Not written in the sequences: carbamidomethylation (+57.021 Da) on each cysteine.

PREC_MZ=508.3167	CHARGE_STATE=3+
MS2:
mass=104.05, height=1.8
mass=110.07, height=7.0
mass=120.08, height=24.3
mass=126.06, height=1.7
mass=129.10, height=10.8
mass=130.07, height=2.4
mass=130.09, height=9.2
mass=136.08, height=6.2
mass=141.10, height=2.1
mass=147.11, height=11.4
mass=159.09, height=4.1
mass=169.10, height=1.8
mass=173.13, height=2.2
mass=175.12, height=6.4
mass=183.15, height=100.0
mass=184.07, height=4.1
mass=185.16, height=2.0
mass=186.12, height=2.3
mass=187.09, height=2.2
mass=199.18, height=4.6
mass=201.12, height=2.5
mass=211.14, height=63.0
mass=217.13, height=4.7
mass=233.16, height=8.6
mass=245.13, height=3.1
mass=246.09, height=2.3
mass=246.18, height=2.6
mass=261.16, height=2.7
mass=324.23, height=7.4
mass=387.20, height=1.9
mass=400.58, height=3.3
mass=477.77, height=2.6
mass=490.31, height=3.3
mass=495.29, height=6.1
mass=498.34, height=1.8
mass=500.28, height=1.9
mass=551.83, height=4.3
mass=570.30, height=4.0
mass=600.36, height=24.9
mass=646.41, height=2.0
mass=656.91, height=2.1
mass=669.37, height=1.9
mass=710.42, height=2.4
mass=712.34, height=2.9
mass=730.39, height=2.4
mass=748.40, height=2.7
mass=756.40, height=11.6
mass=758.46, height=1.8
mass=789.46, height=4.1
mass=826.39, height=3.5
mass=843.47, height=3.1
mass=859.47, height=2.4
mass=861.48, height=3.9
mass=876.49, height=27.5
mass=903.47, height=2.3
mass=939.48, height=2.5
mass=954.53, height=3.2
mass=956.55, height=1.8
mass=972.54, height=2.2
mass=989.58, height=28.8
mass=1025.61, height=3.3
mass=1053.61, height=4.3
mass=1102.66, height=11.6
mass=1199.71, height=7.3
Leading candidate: LPLPLISE[Methyl]RPFVK
How sure: 80%
Alternatives: LPLPLISER[Methyl]PFVK, 10%
Protein match: N-acetyltransferase domain-containing protein (NCU08390, Q7SD61)
Annotation for the first candidate: 120.08 -> imm F, 129.10 -> y1-H2O, 130.09 -> y1-NH3, 147.11 -> y1, 173.13 -> int IS-CO, 183.15 -> a2, 201.12 -> int IS, 211.14 -> b2, 217.13 -> int PF-CO, 245.13 -> int PF, 246.18 -> y2, 324.23 -> b3, 387.20 -> int SE[Methyl]R, 400.58 -> y10 3+, 495.29 -> y8 2+, 500.28 -> int ISE[Methyl]R, 551.83 -> y9 2+, 600.36 -> y10 2+, 646.41 -> y5, 656.91 -> y11 2+, 710.42 -> int PLISE[Methyl]R, 789.46 -> y6, 859.47 -> y7-NH3, 876.49 -> y7, 972.54 -> y8-NH3, 989.58 -> y8, 1102.66 -> y9, 1199.71 -> y10

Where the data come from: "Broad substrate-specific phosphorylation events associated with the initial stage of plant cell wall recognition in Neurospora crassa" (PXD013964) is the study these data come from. The biological source of the sample is Neurospora crassa. Sample conditions: strain: FGSC 2489; genotype: wild type; medium: Vogel's salts, pre-grown on 2% sucrose; treatment: glucomannodextrins; dose: 2 mM; time: 2 minute. Protease for the digest: trypsin. Measurements were performed with Q Exactive as the instrument.